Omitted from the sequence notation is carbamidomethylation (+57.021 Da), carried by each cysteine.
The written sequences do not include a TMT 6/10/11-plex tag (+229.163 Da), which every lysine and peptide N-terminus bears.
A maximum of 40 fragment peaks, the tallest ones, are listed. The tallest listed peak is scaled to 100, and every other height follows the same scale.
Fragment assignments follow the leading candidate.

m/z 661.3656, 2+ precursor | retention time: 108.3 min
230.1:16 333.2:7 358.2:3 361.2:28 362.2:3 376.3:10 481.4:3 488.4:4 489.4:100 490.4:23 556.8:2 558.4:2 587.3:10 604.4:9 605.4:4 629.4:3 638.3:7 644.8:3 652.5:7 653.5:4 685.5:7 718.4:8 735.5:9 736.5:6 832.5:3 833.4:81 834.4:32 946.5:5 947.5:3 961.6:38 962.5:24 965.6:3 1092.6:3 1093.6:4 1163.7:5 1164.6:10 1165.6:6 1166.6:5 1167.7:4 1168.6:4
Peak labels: {"333.2": "a_1", "361.2": "b_1", "362.2": "b_1 iso1", "376.3": "y_1", "481.4": "y_6²⁺", "489.4": "y_2", "490.4": "y_2 iso1", "587.3": "b_3", "604.4": "y_3", "605.4": "y_3 iso1", "652.5": "parent-H2O²⁺", "735.5": "y_4", "833.4": "b_5", "834.4": "b_5 iso1", "946.5": "b_6", "947.5": "b_6 iso1", "961.6": "y_6", "962.5": "y_6 iso1"}
Likeliest peptide: MPEMDLK (prob. 0.98)
Formula: C52[13C]8H102N10[15N]2O16S2
Mass error: -1.6 ppm
Bond coverage: 5 of 6
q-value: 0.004
Protein match: Protein AHNAK2 (AHNAK2, Q8IVF2)
Position in protein: 2576-2582
Taxon: Homo sapiens
Residues whose order the peaks leave open: P2-E3

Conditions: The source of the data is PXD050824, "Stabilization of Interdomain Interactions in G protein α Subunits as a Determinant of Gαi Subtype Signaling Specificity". Sample organism: Homo sapiens. The proteins were cleaved with trypsin. MS instrument: Orbitrap Fusion | fragmentation: CID. Fragment masses are of low resolution, good to about 0.5 m/z.